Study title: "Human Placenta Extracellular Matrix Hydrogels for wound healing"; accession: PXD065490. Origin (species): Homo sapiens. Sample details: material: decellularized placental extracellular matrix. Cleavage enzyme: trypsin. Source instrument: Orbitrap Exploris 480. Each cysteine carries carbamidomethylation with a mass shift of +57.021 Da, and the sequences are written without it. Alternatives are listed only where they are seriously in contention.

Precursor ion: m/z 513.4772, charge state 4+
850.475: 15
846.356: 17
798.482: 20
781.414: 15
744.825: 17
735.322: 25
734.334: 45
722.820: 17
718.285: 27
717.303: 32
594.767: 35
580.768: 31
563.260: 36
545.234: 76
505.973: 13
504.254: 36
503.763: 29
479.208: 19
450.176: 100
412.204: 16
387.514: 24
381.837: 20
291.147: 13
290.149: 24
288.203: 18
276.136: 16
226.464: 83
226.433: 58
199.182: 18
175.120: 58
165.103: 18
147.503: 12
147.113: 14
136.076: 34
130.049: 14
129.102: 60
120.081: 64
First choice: SGRCPCKENVEGNLCDR (confidence 0.99)
Theoretical neutral mass: 2049.8779 Da
Precursor mass error: +0.9 ppm
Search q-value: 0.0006
Order taken from the database: S1-C6, E8-N9, G12-N13
Annotation:
mz,ion
175.120,y1
290.149,y2
450.176,y3
479.208,b8-18^2+
545.234,b9^2+
563.260,y4
594.767,b10^2+
717.303,y6-17
718.285,b6
734.334,y6
744.825,b13^2+
846.356,b7